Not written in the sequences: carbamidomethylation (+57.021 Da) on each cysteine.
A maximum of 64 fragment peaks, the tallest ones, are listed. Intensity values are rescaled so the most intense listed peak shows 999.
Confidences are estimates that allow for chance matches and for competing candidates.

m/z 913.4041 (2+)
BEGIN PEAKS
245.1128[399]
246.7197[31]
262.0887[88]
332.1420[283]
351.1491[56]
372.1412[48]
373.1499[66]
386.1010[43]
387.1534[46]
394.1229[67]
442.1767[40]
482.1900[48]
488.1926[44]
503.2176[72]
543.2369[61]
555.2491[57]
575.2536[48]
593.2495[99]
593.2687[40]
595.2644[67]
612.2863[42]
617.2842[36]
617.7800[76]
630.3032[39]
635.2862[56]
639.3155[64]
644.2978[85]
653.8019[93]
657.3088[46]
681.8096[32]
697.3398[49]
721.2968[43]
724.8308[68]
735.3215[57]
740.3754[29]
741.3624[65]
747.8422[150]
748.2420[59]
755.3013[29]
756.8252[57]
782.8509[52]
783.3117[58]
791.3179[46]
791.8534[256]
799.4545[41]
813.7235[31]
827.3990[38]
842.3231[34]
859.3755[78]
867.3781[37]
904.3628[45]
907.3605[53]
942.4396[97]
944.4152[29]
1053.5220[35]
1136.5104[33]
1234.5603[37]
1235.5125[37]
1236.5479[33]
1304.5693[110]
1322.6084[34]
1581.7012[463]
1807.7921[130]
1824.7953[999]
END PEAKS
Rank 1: GGERPAATSDYQAW(+3.99)SPE 90%
Modifications: oxidation to kynurenine on W14 | Elemental formula: C77H112N22O30 | Theoretical neutral mass: 1824.7915 Da | Precursor error: +1.2 ppm | Share of listed intensity explained: 38% | Bond coverage: 9 of 16 | Residues whose order the peaks leave open: G1-E3, R4-A7, Y11-Q12, P16-E17
Fragment annotation: y2 = 245.1128; y3 = 332.1420; internal PAATSD = 543.2369; y5-H2O = 575.2536; y5 = 593.2495; b12^2+ = 617.2842; b7 = 639.3155; b8 = 740.3754; b14^2+ = 747.8422; b15-NH3^2+ = 782.8509; y14^2+ = 791.8534; b9 = 827.3990; b10 = 942.4396; b13 = 1304.5693; b15 = 1581.7012

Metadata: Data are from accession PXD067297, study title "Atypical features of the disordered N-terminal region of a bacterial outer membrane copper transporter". Organism: Caulobacter vibrioides NA1000. Conditions of this sample: strain: NA1000; medium: PYE. Proteins were subjected to digestion with trypsin. Run on timsTOF Pro.